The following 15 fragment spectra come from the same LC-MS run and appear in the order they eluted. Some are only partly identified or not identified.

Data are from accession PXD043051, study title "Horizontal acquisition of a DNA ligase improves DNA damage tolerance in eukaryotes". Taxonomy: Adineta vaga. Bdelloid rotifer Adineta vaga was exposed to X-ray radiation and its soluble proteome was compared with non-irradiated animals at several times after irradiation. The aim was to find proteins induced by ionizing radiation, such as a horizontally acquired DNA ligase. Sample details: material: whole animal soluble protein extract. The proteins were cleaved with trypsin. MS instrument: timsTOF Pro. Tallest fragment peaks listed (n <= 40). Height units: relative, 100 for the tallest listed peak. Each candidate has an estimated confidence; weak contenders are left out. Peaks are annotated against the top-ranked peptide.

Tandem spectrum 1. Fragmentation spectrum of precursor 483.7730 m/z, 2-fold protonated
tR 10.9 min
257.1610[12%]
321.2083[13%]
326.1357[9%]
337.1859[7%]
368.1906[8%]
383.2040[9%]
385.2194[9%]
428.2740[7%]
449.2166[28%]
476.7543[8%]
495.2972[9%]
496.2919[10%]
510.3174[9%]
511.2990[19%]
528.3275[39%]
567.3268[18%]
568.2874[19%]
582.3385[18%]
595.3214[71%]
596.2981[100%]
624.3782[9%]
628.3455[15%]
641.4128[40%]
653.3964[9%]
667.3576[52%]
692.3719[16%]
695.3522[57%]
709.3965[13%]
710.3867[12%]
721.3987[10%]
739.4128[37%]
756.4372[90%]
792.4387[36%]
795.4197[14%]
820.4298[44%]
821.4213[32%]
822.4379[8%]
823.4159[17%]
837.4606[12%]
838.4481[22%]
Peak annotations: 257.1610 -> y2-18; 321.2083 -> y5^2; 326.1357 -> b3; 385.2194 -> DLR internal; 510.3174 -> y4-18; 511.2990 -> y4-17; 528.3275 -> y4; 567.3268 -> a5; 595.3214 -> b5; 624.3782 -> y5-17; 641.4128 -> y5; 692.3719 -> b6; 739.4128 -> y6-17; 756.4372 -> y6; 792.4387 -> a7; 820.4298 -> b7
Leading candidate: (-18.01)-EVDLRPQK
Match confidence: 70%
Other possibilities: something else (30%)

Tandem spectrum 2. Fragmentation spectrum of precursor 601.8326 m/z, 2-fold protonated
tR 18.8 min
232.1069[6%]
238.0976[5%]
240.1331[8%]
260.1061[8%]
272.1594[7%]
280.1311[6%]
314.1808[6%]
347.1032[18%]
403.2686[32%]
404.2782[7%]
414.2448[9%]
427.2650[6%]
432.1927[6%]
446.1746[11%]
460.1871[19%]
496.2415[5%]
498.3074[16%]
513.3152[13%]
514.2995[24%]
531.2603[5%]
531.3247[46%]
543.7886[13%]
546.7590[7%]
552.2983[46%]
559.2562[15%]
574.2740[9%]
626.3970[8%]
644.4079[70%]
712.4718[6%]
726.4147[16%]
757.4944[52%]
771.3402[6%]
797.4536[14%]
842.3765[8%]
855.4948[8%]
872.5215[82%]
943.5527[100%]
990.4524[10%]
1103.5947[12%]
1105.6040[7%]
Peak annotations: 232.1069 -> a2; 260.1061 -> b2; 314.1808 -> QK(+57.02) internal; 347.1032 -> C(+57.02)AD internal; 403.2686 -> y3; 427.2650 -> IQK(+57.02) internal; 446.1746 -> b4; 460.1871 -> C(+57.02)ADL internal; 498.3074 -> IQK(+57.02)A internal; 513.3152 -> y4-18; 514.2995 -> y4-17; 531.2603 -> a5; 531.3247 -> y4; 543.7886 -> y9-17^2; 552.2983 -> y9^2; 559.2562 -> b5; 644.4079 -> y5; 757.4944 -> y6; 855.4948 -> y7-17; 872.5215 -> y7; 943.5527 -> y8; 1103.5947 -> y9
Leading candidate: VC(+57.02)ADLIQK(+57.02)AK
Match confidence: 65%
Other possibilities: VC(+57.02)ADLIQKAK(+57.02) (5%); something else (30%)

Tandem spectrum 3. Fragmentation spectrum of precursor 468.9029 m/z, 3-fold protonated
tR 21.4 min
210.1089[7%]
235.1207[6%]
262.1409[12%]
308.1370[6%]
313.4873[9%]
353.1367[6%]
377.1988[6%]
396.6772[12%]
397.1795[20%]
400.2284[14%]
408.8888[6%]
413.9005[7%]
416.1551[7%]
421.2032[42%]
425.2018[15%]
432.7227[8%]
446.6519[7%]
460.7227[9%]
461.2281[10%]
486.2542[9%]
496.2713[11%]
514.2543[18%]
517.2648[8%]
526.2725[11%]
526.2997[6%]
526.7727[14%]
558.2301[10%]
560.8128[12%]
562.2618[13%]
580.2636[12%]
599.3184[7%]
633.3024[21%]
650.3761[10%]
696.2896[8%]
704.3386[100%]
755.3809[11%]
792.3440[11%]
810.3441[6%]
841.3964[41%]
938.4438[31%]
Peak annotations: 235.1207 -> PH internal; 262.1409 -> y2; 416.1551 -> HYD internal; 421.2032 -> y7^2; 425.2018 -> y3; 460.7227 -> y8-18^2; 461.2281 -> y8-18^2 M+1; 514.2543 -> PHAAH internal; 517.2648 -> y9-18^2; 526.2725 -> y9^2; 526.7727 -> y9^2 M+1; 562.2618 -> y4; 633.3024 -> y5; 704.3386 -> y6; 841.3964 -> y7; 938.4438 -> y8
Leading candidate: EE(-18.01)IIPHAAHYDK
Match confidence: 45%
Other possibilities: E(-18.01)EIIPHAAHYDK (45%); something else (10%)

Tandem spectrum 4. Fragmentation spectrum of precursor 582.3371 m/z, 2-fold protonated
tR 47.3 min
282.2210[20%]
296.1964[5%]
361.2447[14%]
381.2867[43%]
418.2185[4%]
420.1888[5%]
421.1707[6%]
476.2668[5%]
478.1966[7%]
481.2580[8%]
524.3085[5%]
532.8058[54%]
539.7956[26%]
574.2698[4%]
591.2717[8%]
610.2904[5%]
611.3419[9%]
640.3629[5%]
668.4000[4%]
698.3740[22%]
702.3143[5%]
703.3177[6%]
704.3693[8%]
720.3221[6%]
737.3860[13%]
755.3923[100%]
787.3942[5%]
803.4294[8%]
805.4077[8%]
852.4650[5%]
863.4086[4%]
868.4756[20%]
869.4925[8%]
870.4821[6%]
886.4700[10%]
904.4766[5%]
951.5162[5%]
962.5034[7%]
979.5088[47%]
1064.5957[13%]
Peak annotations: 296.1964 -> b3; 361.2447 -> y3; 476.2668 -> y9^2; 524.3085 -> y4; 532.8058 -> y10^2; 611.3419 -> y5; 640.3629 -> b7; 698.3740 -> y6; 737.3860 -> y7-18; 755.3923 -> y7; 803.4294 -> b8; 868.4756 -> y8; 886.4700 -> b9-18; 904.4766 -> b9; 951.5162 -> y9; 1064.5957 -> y10
Leading candidate: VLT(-18.01)LGSSYTIK
Match confidence: 90%
Other possibilities: none close
Theoretical neutral mass: 1162.6598 Da

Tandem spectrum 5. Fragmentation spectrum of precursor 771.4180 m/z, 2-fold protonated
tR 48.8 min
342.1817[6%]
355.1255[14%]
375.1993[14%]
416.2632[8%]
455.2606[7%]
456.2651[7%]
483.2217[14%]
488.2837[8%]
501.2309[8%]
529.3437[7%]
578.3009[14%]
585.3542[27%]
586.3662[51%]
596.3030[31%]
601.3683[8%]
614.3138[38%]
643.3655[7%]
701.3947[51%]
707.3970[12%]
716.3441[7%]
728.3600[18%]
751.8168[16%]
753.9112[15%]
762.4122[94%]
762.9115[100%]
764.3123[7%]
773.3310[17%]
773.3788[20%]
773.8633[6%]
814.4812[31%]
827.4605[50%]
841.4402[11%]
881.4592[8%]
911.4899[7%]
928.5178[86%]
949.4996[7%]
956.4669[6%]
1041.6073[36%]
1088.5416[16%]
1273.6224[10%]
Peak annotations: 355.1255 -> b3-18; 416.2632 -> y3; 483.2217 -> b4-18; 501.2309 -> b4; 529.3437 -> y4; 585.3542 -> y10^2; 586.3662 -> y5; 596.3030 -> b5-18; 614.3138 -> b5; 701.3947 -> y6; 728.3600 -> b6; 762.4122 -> p-18^2; 762.9115 -> p-17^2; 814.4812 -> y7; 841.4402 -> b7; 911.4899 -> y8-17; 928.5178 -> y8; 956.4669 -> b8; 1041.6073 -> y9
Leading candidate: EQDKLNIDGIIQR
Match confidence: 99%
Other possibilities: none close
Theoretical neutral mass: 1540.8209 Da

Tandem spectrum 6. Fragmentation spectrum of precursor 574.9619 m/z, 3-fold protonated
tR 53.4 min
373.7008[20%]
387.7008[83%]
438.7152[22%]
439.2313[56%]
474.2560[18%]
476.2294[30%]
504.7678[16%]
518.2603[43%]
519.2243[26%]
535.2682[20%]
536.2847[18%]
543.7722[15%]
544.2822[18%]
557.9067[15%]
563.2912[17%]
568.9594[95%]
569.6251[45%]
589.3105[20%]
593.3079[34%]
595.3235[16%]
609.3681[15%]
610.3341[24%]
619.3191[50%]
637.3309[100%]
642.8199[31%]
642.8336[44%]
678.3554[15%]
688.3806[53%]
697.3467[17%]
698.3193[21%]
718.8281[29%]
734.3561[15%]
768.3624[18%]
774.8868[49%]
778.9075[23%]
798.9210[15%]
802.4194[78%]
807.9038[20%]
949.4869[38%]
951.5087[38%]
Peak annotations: 387.7008 -> b8^2; 439.2313 -> b5; 476.2294 -> y3; 518.2603 -> b10^2; 535.2682 -> y8-17^2; 536.2847 -> b6; 543.7722 -> y8^2; 568.9594 -> p-18^3; 589.3105 -> y4; 619.3191 -> b7-18; 637.3309 -> b7; 642.8336 -> y10^2; 678.3554 -> y11^2; 688.3806 -> y5; 774.8868 -> b14^2; 802.4194 -> y6; 949.4869 -> y7
Leading candidate: QGT(-18.01)VAPTHFNVIWDR
Match confidence: 85%
Other possibilities: something else (15%)
Theoretical neutral mass: 1721.8638 Da

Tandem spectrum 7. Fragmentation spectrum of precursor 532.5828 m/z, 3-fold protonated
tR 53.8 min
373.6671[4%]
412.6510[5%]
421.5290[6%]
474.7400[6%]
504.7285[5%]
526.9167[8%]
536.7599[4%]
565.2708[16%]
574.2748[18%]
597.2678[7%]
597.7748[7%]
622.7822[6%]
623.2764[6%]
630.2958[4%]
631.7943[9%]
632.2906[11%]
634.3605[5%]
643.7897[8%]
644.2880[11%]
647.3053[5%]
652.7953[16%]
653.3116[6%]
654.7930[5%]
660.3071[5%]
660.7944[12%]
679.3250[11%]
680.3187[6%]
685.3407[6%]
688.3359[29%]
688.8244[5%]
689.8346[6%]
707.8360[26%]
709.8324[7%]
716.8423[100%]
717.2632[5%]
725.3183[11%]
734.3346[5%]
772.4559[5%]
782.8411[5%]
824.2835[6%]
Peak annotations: 412.6510 -> b7^2; 421.5290 -> y11^3; 526.9167 -> p-17^3; 565.2708 -> y10-18^2; 574.2748 -> y10^2; 622.7822 -> y11-18^2; 623.2764 -> y11-17^2; 631.7943 -> y11^2; 632.2906 -> y11^2 M+1; 660.7944 -> b12^2; 679.3250 -> y12-18^2; 688.3359 -> y12^2; 707.8360 -> y13-18^2; 716.8423 -> y13^2; 725.3183 -> b13^2; 772.4559 -> y7; 824.2835 -> b7
Leading candidate: YGIDAEHIVNAVEK with a calcium ion in place of two protons (+37.947 Da); the site is not settled
Match confidence: 90%
Other possibilities: none close

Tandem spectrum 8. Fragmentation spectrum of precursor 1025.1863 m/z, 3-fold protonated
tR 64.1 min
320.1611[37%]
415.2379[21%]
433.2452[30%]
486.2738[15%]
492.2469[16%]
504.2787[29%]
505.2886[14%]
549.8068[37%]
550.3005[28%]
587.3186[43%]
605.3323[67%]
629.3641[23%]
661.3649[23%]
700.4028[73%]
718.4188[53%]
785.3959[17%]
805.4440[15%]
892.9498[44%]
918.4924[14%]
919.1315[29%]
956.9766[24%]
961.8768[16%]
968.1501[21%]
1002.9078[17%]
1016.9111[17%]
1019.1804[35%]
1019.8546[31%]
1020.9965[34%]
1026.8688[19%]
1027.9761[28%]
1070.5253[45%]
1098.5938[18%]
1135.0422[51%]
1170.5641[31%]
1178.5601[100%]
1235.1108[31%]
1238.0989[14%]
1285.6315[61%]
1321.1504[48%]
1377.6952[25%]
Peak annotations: nothing assigned
Leading candidate: unidentified

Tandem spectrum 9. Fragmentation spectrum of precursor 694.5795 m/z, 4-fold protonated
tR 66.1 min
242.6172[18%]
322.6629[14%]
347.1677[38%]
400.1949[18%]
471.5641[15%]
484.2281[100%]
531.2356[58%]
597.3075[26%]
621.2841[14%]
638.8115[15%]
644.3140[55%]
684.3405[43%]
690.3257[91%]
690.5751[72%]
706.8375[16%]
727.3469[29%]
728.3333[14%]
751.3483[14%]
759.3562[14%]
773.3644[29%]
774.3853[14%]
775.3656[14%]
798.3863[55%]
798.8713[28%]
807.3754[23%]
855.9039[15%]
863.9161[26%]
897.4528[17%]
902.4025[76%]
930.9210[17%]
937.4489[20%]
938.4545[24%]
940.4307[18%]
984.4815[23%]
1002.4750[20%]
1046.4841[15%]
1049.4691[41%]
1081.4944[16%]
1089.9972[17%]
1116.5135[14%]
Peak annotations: nothing assigned
Leading candidate: no peptide assigned

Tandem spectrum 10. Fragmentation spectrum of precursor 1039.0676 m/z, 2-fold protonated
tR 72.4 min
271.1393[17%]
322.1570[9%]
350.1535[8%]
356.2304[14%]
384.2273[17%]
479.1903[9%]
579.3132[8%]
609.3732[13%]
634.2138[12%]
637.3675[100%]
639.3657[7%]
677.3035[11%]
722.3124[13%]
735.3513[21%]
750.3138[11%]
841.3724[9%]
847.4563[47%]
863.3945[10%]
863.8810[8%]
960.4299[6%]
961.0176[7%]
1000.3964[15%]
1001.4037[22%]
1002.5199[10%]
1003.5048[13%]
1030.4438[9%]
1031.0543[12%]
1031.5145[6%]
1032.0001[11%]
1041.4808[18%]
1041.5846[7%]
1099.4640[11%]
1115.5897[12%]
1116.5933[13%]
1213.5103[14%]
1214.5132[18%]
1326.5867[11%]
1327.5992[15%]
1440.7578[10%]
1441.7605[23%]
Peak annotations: nothing assigned
Leading candidate: not identified

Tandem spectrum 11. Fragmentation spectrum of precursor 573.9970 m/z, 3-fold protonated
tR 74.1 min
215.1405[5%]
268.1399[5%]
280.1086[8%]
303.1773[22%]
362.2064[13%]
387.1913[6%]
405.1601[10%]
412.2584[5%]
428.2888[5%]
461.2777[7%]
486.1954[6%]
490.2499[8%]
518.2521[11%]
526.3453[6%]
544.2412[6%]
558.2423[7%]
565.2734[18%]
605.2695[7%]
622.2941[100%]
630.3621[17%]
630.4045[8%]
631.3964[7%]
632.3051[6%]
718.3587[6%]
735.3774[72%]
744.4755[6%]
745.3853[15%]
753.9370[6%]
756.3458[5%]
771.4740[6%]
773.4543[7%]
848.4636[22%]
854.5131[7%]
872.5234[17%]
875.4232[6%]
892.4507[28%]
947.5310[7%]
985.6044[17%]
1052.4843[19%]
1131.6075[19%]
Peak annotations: 215.1405 -> b2; 303.1773 -> y2; 362.2064 -> b3; 412.2584 -> VKPS internal; 461.2777 -> b4; 565.2734 -> y4; 605.2695 -> y5-17; 622.2941 -> y5; 630.3621 -> y11^2; 718.3587 -> y6-17; 735.3774 -> y6; 773.4543 -> b7; 848.4636 -> y7; 854.5131 -> b8-18; 872.5234 -> b8; 947.5310 -> y8; 985.6044 -> b9; 1131.6075 -> y10
Leading candidate: TLFVKPSVLLGFN(+0.98)QR
Match confidence: 95%
Other possibilities: none close
Theoretical neutral mass: 1718.9719 Da

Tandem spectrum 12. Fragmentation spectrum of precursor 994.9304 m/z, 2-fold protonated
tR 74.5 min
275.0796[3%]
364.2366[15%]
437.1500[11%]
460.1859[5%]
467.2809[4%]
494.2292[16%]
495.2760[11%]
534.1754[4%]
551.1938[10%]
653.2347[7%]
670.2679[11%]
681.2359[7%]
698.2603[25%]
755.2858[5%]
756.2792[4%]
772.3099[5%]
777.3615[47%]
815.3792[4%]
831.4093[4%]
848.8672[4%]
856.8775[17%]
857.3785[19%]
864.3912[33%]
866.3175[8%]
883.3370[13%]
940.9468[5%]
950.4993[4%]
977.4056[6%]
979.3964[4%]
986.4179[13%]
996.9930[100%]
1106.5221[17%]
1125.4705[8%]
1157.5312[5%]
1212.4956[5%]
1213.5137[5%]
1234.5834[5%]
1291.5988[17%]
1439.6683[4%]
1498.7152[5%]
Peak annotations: 437.1500 -> b3; 534.1754 -> b4-17; 551.1938 -> b4; 670.2679 -> a5; 681.2359 -> b5-17; 698.2603 -> b5; 755.2858 -> b6; 856.8775 -> y14^2; 857.3785 -> y14^2 M+1; 866.3175 -> b7-17; 883.3370 -> b7; 979.3964 -> b8-17; 986.4179 -> p-17^2; 1106.5221 -> y9; 1125.4705 -> b9; 1234.5834 -> y10; 1291.5988 -> y11
Leading candidate: FEC(+57.02)NFGQLETS(+27.99)WSEVK
Match confidence: 15%
Other possibilities: FEC(+57.02)NFGQLETSWS(+27.99)EVK (15%); FEC(+57.02)NFGQLET(+27.99)SWSEVK (10%); something else (60%)

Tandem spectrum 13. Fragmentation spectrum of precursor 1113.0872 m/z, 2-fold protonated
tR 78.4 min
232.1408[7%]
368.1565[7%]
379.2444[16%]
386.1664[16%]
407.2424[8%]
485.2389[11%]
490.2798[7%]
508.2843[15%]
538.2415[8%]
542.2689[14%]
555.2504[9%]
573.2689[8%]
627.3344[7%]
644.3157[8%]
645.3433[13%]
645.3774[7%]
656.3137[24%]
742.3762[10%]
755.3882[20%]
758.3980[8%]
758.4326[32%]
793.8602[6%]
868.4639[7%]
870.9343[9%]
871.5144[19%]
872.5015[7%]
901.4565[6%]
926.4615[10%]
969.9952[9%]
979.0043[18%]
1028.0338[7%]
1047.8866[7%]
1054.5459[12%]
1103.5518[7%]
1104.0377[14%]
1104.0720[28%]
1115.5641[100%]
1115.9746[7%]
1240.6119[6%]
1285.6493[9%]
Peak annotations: 232.1408 -> y2; 379.2444 -> a4; 407.2424 -> b4; 490.2798 -> b5-18; 508.2843 -> b5; 542.2689 -> y4; 627.3344 -> b6-18; 645.3433 -> b6; 656.3137 -> y5; 755.3882 -> y6; 758.4326 -> b7; 868.4639 -> y7; 871.5144 -> b8; 901.4565 -> y15-17^2; 969.9952 -> y16-17^2; 1028.0338 -> y17^2; 1054.5459 -> y8; 1104.0720 -> p-18^2; 1240.6119 -> y10
Leading candidate: AVVHTHLLNADWLVNYFGR
Match confidence: 75%
Other possibilities: something else (25%)

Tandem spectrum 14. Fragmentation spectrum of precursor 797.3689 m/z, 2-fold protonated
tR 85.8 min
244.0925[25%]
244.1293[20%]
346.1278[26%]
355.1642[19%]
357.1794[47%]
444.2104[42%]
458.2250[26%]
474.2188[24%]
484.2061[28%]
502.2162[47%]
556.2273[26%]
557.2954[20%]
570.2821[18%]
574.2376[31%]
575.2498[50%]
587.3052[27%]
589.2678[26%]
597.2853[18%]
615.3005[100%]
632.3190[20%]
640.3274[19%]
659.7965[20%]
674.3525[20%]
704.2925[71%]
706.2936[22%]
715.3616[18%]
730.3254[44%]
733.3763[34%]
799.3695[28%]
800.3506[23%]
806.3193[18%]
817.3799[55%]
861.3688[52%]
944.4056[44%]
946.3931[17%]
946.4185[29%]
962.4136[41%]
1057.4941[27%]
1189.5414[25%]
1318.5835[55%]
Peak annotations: 244.0925 -> NE internal; 244.1293 -> b3; 346.1278 -> SEE internal; 355.1642 -> b4-18; 357.1794 -> LNE internal; 444.2104 -> NELS internal; 458.2250 -> TLNE internal; 474.2188 -> a5; 484.2061 -> b5-18; 502.2162 -> b5; 587.3052 -> a6; 597.2853 -> b6-18; 615.3005 -> b6; 632.3190 -> y6; 715.3616 -> y7-18; 730.3254 -> b7; 733.3763 -> y7; 861.3688 -> b8; 944.4056 -> b9-18; 962.4136 -> b9; 1057.4941 -> b10-18; 1189.5414 -> b11; 1318.5835 -> b12
Leading candidate: GVSEELDMTLNELSG
Match confidence: 99%
Other possibilities: none close
Theoretical neutral mass: 1592.7240 Da

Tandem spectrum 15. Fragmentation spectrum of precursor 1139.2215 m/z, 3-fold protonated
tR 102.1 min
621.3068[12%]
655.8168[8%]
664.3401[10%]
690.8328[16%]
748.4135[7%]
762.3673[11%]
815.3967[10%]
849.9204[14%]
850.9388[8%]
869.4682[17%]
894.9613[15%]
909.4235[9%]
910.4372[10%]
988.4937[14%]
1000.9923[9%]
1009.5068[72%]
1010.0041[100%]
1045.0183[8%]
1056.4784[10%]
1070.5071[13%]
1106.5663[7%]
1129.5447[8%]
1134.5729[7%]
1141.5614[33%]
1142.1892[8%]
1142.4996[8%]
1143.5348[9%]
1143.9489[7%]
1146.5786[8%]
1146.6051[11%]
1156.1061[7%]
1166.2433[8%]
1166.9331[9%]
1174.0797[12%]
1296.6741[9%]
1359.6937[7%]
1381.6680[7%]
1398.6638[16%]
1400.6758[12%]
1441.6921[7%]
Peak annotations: 762.3673 -> y6; 909.4235 -> y7; 1000.9923 -> y17-17^2; 1009.5068 -> y17^2; 1010.0041 -> y17^2 M+1; 1045.0183 -> y18^2; 1056.4784 -> y8; 1070.5071 -> b9; 1398.6638 -> b13; 1441.6921 -> y12
Leading candidate: IPDVWC(+57.02)DAIGLSAPPPVWGLTNFFAD(+57.02)VNMR
Match confidence: 20%
Other possibilities: IPDVWC(+57.02)DAIGLSAPPPVWGLTNFFADVNM(+57.02)R (15%); something else (65%)